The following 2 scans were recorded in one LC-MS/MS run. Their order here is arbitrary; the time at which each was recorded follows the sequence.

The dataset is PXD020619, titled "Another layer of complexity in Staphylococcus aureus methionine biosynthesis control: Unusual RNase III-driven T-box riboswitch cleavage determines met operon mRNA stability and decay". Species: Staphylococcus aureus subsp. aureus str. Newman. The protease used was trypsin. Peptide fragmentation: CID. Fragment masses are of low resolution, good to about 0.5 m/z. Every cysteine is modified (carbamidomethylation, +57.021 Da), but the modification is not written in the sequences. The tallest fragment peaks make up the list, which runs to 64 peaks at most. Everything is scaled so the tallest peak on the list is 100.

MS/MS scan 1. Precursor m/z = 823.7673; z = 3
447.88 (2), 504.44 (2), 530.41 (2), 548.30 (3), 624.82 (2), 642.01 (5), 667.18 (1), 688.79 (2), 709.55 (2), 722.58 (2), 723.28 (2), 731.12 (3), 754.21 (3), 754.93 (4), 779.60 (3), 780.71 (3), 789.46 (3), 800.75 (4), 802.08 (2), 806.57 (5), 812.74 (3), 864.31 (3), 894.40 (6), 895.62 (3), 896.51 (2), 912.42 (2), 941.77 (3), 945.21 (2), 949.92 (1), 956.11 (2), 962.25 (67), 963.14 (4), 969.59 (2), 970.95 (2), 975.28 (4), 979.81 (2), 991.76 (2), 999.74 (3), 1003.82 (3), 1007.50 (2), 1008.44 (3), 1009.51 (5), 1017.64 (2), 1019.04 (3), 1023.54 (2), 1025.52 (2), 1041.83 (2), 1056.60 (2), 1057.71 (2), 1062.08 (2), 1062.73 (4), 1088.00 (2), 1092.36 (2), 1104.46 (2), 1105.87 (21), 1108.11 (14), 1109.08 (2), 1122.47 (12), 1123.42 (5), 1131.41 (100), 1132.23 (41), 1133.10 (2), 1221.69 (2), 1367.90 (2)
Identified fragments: y9 at 1009.51, y10 at 1122.47, y20++ at 1131.41, b9 at 1007.50, b11++ at 624.82, b13++ at 731.12, b18++ at 999.74, y10-H2O at 1104.46, y10 isotope at 1123.42
Call: AHPDVFNILLQVLDDGHLTDTK[+8.0142] - 99%
tR = 144.0 min

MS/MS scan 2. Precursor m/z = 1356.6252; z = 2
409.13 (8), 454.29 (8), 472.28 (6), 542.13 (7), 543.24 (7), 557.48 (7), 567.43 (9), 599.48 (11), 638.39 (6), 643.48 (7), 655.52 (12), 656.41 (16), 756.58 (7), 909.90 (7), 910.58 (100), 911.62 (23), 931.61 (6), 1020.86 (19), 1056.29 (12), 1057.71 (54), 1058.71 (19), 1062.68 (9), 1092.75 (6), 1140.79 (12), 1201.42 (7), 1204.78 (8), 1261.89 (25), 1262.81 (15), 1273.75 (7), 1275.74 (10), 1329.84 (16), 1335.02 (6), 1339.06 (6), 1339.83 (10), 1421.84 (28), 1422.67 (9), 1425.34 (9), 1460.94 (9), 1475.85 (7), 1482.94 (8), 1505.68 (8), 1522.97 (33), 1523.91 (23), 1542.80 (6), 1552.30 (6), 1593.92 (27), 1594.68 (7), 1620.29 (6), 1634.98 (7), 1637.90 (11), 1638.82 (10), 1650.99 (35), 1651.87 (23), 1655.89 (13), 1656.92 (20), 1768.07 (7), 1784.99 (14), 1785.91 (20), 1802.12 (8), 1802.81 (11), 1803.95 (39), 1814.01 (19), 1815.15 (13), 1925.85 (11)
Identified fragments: y5 at 599.48, y8 at 910.58, y9 at 1057.71, y10 at 1204.78, y12 at 1421.84, y13 at 1522.97, y14 at 1593.92, y15 at 1650.99, y16 at 1814.01, y18++ at 1020.86, y19++ at 1056.29, b10 at 1062.68, b16 at 1655.89, b17 at 1802.81, b5-NH3 at 454.29, b7-H2O at 655.52, b7-NH3 at 656.41, b13-H2O at 1273.75, b16-H2O at 1637.90, b17-H2O at 1784.99, b17-NH3 at 1785.91, y11 or y23-H2O++ at 1261.89, y8 isotope at 911.62, y9 isotope at 1058.71, y12 isotope at 1422.67, y13 isotope at 1523.91, y15 isotope at 1651.87, y16 isotope at 1815.15
Call: ATIANMAPEYGATCGFFPVDDESLK[+8.0142] - 99%
tR = 124.0 min